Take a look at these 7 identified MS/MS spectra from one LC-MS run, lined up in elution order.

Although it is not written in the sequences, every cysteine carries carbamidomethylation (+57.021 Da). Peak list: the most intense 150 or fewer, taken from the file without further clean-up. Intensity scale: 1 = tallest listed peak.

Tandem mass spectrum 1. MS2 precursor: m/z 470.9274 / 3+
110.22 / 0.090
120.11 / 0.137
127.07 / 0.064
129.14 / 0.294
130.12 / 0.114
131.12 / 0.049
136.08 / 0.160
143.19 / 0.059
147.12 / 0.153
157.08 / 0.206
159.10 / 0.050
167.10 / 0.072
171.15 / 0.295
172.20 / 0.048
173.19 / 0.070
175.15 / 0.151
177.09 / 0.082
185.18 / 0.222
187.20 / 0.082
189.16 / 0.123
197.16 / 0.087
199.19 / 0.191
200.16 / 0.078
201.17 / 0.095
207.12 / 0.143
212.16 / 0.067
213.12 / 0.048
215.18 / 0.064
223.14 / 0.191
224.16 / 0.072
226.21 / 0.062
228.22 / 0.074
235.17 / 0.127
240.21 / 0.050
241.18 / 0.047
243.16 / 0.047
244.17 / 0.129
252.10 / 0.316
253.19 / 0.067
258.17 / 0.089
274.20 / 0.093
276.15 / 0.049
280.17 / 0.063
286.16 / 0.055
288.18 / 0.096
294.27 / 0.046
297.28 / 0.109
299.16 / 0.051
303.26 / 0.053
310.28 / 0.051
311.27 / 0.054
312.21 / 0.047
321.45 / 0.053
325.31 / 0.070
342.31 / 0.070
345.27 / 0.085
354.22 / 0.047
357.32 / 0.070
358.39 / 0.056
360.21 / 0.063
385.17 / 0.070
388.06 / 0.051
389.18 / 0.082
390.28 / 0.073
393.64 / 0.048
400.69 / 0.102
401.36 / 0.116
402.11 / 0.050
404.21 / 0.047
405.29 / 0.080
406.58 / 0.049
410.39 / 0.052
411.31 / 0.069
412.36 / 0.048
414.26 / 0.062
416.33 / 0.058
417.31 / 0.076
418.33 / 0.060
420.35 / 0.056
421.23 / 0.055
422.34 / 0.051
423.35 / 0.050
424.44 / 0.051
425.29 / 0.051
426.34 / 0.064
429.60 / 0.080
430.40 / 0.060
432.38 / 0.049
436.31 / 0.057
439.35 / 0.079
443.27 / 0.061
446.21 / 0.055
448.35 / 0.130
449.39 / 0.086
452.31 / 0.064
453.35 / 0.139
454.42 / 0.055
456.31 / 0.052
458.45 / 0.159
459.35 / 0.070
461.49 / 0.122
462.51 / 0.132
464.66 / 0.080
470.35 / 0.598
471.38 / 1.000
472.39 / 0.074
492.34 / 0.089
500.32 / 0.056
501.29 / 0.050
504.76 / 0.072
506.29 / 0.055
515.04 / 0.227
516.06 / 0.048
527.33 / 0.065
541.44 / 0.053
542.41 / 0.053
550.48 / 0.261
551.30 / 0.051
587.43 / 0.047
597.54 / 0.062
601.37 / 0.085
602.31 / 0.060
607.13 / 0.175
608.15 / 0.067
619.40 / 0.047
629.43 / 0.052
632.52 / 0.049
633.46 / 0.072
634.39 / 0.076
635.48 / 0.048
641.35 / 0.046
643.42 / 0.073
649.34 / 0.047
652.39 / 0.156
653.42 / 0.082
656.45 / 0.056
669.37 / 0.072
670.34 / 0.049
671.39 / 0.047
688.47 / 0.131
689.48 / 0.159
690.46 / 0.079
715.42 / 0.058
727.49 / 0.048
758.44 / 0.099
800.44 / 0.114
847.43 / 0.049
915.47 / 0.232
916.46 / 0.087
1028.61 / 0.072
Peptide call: VVIAIDGSEHSKR 99%
Modified residues: none
Identified fragments: y1 at 175.15 | y2 at 303.26 | y4 at 527.33 | y7 at 800.44 | y7++ at 400.69 | y8 at 915.47 | y8++ at 458.45 | y9 at 1028.61 | y9++ at 515.04 | y10++ at 550.48 | y11++ at 607.13 | b2 at 199.19 | a2 at 171.15 | imm H at 110.22 | y8 isotope at 916.46

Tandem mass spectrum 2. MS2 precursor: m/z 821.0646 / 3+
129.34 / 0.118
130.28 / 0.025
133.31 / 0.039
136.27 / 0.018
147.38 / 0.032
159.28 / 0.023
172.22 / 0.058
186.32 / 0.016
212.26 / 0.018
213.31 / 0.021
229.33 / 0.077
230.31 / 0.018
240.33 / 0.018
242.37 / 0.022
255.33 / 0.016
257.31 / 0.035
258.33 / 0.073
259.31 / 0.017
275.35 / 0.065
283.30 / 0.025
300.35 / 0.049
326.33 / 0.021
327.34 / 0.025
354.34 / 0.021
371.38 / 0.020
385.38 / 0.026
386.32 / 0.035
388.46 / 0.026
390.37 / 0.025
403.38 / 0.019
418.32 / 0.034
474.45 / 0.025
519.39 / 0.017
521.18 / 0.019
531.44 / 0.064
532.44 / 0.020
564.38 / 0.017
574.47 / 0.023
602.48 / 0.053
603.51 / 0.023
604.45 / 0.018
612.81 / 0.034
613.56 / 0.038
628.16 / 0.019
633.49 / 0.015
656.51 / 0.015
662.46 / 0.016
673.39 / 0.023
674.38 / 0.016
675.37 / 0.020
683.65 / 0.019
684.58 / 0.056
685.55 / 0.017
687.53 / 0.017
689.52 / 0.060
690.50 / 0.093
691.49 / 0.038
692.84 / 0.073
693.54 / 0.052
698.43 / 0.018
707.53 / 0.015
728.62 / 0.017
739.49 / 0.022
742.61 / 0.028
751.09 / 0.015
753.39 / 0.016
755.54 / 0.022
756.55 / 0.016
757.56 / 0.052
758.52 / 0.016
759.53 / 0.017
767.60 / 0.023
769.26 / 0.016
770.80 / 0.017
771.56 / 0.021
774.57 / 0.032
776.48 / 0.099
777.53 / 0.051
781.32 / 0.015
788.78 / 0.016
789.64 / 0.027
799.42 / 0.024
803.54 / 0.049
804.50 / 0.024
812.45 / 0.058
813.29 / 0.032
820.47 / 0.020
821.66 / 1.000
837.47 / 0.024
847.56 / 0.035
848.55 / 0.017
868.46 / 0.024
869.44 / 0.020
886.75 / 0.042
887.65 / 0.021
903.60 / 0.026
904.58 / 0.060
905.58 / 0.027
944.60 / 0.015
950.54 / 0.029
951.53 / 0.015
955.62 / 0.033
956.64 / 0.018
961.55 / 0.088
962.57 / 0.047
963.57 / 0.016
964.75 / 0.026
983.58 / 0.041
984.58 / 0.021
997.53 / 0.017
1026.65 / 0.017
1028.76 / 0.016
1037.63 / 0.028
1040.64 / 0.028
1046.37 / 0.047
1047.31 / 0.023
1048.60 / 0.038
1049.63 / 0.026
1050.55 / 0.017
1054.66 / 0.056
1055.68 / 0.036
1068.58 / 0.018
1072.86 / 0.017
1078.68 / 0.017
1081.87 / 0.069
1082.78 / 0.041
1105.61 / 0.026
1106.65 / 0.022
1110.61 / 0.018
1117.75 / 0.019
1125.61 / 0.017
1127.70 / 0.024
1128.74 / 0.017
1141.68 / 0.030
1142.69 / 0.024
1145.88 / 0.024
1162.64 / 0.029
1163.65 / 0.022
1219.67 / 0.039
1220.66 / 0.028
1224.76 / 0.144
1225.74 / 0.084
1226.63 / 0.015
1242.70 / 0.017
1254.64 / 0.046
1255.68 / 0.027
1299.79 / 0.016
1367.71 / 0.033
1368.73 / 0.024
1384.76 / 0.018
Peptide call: NGGAAYRPPVASTGGGSGGASSAGAQQK 99%
Modified residues: none
Identified fragments: y1 at 147.38 | y2 at 275.35 | y3 at 403.38 | y4 at 474.45 | y5 at 531.44 | y6 at 602.48 | y7 at 689.52 | y8 at 776.48 | y9 at 847.56 | y10 at 904.58 | y11 at 961.55 | y12 at 1048.60 | y13 at 1105.61 | y14 at 1162.64 | y15 at 1219.67 | y19++ at 789.64 | y21++ at 886.75 | y22++ at 964.75 | y23++ at 1046.37 | y24++ at 1081.87 | y26++ at 1145.88 | b2 at 172.22 | b3 at 229.33 | b4 at 300.35 | b5 at 371.38 | b7 at 690.50 | b10 at 983.58 | b11 at 1054.66 | b12 at 1141.68 | b13 at 1242.70 | b14 at 1299.79 | b16++ at 707.53 | b17++ at 751.09 | y2-H2O at 257.31 | y2-NH3 at 258.33 | y3-NH3 at 386.32 | y11-NH3 at 944.60 | b13-H2O at 1224.76 | y1-H2O or y2-H2O++ at 129.34 | imm Y at 136.27 | y5 isotope at 532.44 | y6 isotope at 603.51 | b7 isotope at 691.49 | y8 isotope at 777.53 | y9 isotope at 848.55 | y10 isotope at 905.58 | y11 isotope at 962.57 | b10 isotope at 984.58 | y12 isotope at 1049.63 | b11 isotope at 1055.68 | y13 isotope at 1106.65 | b12 isotope at 1142.69 | y14 isotope at 1163.65 | y15 isotope at 1220.66

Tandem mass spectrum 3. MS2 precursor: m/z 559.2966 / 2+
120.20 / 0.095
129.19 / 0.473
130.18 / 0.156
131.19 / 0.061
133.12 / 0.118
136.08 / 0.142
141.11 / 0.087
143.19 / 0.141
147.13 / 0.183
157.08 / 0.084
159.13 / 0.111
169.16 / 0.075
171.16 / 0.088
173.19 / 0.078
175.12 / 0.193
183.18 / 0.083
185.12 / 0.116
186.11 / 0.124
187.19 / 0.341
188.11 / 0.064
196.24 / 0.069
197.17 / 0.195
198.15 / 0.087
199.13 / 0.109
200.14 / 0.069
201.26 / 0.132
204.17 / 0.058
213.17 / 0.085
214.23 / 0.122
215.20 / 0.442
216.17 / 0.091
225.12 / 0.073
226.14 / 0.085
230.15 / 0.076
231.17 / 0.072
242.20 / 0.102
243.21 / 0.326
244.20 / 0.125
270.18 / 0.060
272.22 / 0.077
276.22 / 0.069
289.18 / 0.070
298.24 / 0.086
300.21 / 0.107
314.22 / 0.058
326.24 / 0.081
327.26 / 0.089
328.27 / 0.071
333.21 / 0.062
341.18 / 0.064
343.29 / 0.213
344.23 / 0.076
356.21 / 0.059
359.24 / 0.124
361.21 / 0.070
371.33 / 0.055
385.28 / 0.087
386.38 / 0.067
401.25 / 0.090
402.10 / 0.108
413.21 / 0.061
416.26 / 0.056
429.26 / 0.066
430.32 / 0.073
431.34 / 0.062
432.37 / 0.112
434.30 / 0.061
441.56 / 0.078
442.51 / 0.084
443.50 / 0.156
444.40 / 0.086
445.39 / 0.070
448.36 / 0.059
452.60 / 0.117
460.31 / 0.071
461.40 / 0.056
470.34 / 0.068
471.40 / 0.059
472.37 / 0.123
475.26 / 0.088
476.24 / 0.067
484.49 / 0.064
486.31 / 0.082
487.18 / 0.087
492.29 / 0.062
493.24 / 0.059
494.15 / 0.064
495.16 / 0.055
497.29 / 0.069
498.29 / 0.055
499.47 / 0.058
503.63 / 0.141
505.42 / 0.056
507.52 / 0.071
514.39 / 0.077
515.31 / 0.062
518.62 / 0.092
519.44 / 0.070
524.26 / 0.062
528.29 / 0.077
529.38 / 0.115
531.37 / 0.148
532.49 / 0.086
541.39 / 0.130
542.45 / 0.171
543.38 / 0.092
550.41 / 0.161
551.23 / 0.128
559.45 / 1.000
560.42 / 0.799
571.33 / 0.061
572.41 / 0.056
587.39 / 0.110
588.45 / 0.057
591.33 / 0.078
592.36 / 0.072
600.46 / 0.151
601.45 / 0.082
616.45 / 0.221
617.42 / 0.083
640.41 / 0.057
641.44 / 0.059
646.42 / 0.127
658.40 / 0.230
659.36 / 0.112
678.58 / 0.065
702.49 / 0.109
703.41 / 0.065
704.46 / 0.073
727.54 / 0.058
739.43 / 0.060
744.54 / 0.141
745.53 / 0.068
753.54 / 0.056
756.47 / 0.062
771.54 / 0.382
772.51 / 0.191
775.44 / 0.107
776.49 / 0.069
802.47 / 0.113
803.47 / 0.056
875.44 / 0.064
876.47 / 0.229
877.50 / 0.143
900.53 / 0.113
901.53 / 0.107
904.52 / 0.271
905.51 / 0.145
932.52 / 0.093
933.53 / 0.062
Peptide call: QLTEDVASVR 90%
Modified residues: none
Identified fragments: y1 at 175.12 | y3 at 361.21 | y4 at 432.37 | y5 at 531.37 | y6 at 646.42 | y7 at 775.44 | y8 at 876.47 | b2 at 242.20 | b3 at 343.29 | b4 at 472.37 | b5 at 587.39 | b2-NH3 at 225.12 | b3-NH3 at 326.24 | b7-H2O at 739.43 | a2 at 214.23 | precursor-H2O++ at 550.41 | b5 isotope at 588.45 | y7 isotope at 776.49 | y8 isotope at 877.50

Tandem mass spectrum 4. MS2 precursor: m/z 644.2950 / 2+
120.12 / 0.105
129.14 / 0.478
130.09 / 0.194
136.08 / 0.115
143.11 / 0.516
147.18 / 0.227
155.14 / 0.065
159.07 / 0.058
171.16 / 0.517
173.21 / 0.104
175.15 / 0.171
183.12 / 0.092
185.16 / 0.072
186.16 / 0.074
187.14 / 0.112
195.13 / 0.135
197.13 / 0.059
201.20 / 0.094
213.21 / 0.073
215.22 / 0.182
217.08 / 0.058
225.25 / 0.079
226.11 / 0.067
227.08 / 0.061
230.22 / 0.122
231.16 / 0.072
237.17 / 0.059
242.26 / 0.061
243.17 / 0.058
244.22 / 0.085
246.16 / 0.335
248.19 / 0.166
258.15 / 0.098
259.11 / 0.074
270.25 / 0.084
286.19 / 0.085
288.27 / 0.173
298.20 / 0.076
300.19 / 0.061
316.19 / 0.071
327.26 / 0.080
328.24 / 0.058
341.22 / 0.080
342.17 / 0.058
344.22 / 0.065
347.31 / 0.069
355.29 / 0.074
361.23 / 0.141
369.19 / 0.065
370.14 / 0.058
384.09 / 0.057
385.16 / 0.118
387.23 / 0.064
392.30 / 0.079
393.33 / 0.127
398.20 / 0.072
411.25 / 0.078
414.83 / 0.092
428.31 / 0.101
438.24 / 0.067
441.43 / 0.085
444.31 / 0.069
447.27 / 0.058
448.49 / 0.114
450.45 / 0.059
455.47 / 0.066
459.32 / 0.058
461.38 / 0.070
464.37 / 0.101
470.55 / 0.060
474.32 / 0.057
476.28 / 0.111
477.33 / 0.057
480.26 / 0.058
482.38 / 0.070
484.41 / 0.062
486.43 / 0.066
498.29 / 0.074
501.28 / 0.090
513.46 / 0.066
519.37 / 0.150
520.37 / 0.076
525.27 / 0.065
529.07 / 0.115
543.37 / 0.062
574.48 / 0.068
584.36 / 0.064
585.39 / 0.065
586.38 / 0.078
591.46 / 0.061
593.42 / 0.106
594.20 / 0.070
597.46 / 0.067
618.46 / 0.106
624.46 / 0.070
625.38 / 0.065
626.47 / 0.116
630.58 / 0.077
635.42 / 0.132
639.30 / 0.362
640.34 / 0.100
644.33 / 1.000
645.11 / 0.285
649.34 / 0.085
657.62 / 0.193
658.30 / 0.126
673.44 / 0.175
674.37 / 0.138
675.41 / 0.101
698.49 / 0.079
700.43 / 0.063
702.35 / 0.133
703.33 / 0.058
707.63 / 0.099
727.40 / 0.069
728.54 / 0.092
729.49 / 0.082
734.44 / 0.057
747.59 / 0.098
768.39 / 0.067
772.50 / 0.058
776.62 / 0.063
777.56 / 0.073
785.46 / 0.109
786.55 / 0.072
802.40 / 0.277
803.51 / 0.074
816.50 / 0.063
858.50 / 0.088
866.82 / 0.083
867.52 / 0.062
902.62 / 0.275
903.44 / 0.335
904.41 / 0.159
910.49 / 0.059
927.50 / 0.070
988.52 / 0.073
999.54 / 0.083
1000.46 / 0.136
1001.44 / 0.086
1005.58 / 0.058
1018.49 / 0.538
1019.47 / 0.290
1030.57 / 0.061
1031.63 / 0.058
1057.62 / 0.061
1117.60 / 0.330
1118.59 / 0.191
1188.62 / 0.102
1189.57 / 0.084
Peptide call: VAVDTYYDDAR 99%
Modified residues: none
Identified fragments: y1 at 175.15 | y2 at 246.16 | y3 at 361.23 | y4 at 476.28 | y5 at 639.30 | y6 at 802.40 | y7 at 903.44 | y8 at 1018.49 | y9 at 1117.60 | y10 at 1188.62 | b2 at 171.16 | b3 at 270.25 | b4 at 385.16 | b6 at 649.34 | b8 at 927.50 | y3-NH3 at 344.22 | y8-H2O at 1000.46 | a2 at 143.11 | a3 at 242.26 | precursor-H2O++ at 635.42 | imm Y at 136.08 | y5 isotope at 640.34 | y6 isotope at 803.51 | y7 isotope at 904.41 | y8 isotope at 1019.47 | y9 isotope at 1118.59 | y10 isotope at 1189.57

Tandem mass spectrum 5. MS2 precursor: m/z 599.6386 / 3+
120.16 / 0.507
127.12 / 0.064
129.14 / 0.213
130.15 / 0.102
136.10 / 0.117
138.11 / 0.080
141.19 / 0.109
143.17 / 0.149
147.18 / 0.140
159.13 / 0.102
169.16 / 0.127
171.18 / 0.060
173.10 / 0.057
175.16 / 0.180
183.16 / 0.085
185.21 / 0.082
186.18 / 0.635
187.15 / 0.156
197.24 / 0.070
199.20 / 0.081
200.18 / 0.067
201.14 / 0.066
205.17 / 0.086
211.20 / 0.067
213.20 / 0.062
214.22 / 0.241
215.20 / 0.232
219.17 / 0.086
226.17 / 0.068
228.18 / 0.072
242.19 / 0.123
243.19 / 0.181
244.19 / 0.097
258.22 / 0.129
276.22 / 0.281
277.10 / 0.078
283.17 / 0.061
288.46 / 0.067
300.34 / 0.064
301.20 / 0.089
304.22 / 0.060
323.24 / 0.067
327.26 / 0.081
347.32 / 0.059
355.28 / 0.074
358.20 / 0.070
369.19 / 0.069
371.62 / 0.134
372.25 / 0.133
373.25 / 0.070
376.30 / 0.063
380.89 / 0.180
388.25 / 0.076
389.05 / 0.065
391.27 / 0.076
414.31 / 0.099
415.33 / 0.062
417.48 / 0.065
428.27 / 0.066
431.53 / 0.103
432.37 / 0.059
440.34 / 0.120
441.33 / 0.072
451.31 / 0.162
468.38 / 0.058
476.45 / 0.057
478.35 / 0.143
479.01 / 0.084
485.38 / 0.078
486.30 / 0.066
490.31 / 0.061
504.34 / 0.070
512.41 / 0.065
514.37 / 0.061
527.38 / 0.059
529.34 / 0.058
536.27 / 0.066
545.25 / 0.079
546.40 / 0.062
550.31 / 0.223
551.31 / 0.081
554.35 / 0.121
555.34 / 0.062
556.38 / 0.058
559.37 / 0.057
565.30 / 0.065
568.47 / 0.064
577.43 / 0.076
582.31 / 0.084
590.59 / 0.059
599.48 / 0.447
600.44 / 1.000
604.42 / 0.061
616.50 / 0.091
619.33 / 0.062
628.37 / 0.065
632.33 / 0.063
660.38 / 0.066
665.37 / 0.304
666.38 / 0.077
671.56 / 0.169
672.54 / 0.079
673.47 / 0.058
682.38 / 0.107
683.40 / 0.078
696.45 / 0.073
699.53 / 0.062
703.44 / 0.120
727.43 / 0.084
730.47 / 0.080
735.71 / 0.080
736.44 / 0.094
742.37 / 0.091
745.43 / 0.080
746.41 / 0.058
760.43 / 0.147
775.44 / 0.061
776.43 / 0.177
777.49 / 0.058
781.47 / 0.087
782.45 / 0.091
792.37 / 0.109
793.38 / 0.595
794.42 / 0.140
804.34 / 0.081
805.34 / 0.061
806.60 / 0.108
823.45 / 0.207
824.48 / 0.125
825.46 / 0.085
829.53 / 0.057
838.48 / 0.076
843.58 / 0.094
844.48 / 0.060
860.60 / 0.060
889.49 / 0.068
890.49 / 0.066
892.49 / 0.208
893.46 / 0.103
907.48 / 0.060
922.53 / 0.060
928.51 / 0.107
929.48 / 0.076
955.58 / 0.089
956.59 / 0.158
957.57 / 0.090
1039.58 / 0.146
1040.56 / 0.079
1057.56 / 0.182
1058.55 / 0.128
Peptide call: NVLEGNIEFVKYDEK 99%
Modified residues: none
Identified fragments: y1 at 147.18 | y2 at 276.22 | y3 at 391.27 | y4 at 554.35 | y5 at 682.38 | y6 at 781.47 | y7 at 928.51 | y8 at 1057.56 | y11++ at 671.56 | b2 at 214.22 | b3 at 327.26 | y1-H2O at 129.14 | y5-NH3 at 665.37 | a2 at 186.18 | imm F at 120.16 | imm Y at 136.10 | y5-NH3 isotope at 666.38 | y7 isotope at 929.48 | y8 isotope at 1058.55

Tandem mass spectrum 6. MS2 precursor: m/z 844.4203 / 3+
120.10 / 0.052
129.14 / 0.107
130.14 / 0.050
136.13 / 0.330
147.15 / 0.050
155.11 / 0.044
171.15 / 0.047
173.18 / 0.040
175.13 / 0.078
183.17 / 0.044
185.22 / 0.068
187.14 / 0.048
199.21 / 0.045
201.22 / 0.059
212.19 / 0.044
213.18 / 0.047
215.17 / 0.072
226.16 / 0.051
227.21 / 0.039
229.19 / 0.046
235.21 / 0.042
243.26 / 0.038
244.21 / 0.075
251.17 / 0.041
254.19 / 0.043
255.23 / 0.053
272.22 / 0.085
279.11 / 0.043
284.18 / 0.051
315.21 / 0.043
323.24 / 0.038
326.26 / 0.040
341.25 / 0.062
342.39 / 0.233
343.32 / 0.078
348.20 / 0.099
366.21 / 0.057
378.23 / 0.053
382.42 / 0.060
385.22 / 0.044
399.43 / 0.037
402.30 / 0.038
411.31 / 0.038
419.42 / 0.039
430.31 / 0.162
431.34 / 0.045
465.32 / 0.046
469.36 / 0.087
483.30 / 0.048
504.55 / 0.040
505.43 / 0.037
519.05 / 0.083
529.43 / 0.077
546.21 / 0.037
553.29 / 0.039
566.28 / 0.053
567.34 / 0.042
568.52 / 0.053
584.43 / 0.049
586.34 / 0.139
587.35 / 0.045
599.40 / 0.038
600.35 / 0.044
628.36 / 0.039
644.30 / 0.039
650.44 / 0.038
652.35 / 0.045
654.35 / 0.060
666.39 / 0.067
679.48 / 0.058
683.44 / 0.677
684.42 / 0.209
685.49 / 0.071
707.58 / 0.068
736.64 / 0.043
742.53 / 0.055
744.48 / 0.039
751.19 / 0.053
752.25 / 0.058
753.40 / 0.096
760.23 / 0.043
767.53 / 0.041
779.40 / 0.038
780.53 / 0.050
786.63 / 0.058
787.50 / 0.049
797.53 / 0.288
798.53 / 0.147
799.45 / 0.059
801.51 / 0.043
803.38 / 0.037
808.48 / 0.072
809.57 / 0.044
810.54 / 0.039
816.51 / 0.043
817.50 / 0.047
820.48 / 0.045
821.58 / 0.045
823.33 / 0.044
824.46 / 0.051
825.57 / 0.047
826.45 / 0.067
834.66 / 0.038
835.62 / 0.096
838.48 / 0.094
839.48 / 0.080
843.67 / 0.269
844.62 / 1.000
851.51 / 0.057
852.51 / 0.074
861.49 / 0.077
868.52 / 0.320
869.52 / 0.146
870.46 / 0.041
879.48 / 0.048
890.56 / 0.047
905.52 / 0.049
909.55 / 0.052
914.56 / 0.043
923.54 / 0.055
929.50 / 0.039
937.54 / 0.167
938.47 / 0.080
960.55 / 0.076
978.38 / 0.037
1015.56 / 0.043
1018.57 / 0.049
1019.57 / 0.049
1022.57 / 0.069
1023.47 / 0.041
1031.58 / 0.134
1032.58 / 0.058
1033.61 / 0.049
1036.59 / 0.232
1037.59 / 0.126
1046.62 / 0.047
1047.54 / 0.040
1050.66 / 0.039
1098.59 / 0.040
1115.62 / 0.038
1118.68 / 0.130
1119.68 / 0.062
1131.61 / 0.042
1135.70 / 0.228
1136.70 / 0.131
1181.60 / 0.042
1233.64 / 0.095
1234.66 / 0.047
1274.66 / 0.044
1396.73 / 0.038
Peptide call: LGITNDSHVVVYDSYANPGVSAPR 99%
Modified residues: none
Identified fragments: y1 at 175.13 | y2 at 272.22 | y4 at 430.31 | y5 at 529.43 | y6 at 586.34 | y7 at 683.44 | y7++ at 342.39 | y8 at 797.53 | y9 at 868.52 | y10 at 1031.58 | y12 at 1233.64 | y13 at 1396.73 | b2 at 171.15 | b3 at 284.18 | b4 at 385.22 | b8 at 838.48 | b9 at 937.54 | b9++ at 469.36 | b10 at 1036.59 | b10++ at 519.05 | b11 at 1135.70 | b13++ at 707.58 | y2-H2O at 254.19 | y2-NH3 at 255.23 | y3-NH3 at 326.26 | y7-NH3 at 666.39 | y9-NH3 at 851.51 | b8-H2O at 820.48 | b10-H2O at 1018.57 | b10-NH3 at 1019.57 | y11 or b11-NH3 at 1118.68 | imm Y at 136.13 | y4 isotope at 431.34 | y6 isotope at 587.35 | y8 isotope at 798.53 | y9 isotope at 869.52 | b9 isotope at 938.47 | y10 isotope at 1032.58 | b10 isotope at 1037.59 | b11 isotope at 1136.70 | y12 isotope at 1234.66

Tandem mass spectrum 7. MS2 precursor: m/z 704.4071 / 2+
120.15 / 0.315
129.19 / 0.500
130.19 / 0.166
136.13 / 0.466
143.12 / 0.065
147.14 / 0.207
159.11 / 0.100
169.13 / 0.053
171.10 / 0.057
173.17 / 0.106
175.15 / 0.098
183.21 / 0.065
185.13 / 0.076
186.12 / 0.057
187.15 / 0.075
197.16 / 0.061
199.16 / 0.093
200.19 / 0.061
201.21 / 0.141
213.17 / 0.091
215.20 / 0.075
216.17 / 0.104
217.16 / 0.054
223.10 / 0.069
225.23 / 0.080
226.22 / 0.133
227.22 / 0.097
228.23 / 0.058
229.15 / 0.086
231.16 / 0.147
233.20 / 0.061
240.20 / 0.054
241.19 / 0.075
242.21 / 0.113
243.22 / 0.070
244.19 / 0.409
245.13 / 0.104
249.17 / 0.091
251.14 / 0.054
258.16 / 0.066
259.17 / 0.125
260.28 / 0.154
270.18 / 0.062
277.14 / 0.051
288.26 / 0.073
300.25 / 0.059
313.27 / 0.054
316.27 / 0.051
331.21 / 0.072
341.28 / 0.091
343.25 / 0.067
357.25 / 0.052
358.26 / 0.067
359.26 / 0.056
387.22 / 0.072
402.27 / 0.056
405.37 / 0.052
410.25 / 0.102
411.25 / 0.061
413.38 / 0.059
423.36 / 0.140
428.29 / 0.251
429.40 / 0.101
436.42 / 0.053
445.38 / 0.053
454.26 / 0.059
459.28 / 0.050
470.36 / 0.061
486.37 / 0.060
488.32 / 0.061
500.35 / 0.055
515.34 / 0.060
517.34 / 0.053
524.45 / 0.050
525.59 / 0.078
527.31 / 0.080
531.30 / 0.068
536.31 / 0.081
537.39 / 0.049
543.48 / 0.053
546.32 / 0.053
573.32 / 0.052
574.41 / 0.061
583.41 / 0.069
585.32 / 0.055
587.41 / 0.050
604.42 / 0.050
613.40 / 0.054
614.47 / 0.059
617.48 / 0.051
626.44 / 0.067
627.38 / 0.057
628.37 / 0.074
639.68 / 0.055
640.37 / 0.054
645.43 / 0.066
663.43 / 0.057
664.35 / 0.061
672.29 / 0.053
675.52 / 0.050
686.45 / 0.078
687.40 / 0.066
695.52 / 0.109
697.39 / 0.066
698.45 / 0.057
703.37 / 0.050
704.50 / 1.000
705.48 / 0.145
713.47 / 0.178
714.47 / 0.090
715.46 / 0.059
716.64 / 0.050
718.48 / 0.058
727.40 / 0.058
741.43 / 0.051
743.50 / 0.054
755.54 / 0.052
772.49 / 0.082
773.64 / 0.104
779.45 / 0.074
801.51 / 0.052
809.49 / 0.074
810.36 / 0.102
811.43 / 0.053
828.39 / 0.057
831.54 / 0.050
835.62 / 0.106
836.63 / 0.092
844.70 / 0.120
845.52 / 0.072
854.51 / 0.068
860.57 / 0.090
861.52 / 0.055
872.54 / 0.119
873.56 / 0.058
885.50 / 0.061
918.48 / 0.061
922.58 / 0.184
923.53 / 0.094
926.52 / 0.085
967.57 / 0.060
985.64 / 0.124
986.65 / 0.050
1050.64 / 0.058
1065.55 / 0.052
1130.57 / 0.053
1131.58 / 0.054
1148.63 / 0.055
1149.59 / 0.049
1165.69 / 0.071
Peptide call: (+42.01)-SLDKSSIVIYIK 99%
Modified residues: acetylation on the N-terminus
Identified fragments: y1 at 147.14 | y2 at 260.28 | y3 at 423.36 | y7 at 835.62 | y8 at 922.58 | y9 at 1050.64 | y10 at 1165.69 | b3 at 358.26 | b4 at 486.37 | b5 at 573.32 | b8 at 872.54 | b9 at 985.64 | y1-H2O at 129.19 | y2-H2O at 242.21 | y3-H2O at 405.37 | y5-H2O at 617.48 | b2-H2O at 225.23 | b8-H2O at 854.51 | b9-H2O at 967.57 | a2 at 215.20 | precursor-H2O++ at 695.52 | imm Y at 136.13 | b8 isotope at 873.56 | y8 isotope at 923.53 | b9 isotope at 986.65

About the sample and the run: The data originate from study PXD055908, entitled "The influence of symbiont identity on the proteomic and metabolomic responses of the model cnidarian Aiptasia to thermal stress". This one is from Exaiptasia diaphana. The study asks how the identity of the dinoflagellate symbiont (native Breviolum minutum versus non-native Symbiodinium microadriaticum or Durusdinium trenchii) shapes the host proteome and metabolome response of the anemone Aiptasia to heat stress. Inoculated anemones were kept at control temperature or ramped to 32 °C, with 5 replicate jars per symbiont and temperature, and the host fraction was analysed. Experimental condition: material: host tissue fraction (symbionts removed). Enzymatic digestion was performed using trypsin. Instrument used: Orbitrap Fusion Lumos. Fragmentation used: HCD. Expect fragment mass errors of up to 0.5 m/z.